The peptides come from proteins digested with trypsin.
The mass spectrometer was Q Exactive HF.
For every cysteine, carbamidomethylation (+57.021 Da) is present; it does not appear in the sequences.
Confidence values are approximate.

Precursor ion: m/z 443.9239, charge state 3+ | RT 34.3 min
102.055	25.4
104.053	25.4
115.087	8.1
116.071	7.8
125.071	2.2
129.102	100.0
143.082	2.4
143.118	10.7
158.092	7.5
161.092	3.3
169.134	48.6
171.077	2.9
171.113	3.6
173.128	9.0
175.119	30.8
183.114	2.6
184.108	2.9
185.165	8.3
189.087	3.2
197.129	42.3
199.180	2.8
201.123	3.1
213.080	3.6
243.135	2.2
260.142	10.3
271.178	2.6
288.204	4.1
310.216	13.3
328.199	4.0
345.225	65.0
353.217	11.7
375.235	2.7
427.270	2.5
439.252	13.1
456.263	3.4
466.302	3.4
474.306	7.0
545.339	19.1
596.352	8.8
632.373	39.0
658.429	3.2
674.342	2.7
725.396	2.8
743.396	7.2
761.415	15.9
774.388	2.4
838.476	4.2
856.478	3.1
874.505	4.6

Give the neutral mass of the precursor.
Using (m/z − 1.00728) × 3, the mass is 1328.750 Da.

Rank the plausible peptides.
MKPVIESTVGIR - 0.99

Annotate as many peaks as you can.
- y3, 345.225
- y6, 632.373
- y1, 175.119
- imm(E), 102.055
- imm(M), 104.053
- y5, 545.339
- y7, 761.415
- PVIE internal, 439.252
- b2, 260.142
- y1-NH3, 158.092
- y7-H2O, 743.396
- y8, 874.505
- y2, 288.204
- y3-NH3, 328.199
- b4, 456.263
- y8-H2O, 856.478
- y2-NH3, 271.178
- y4-NH3, 427.270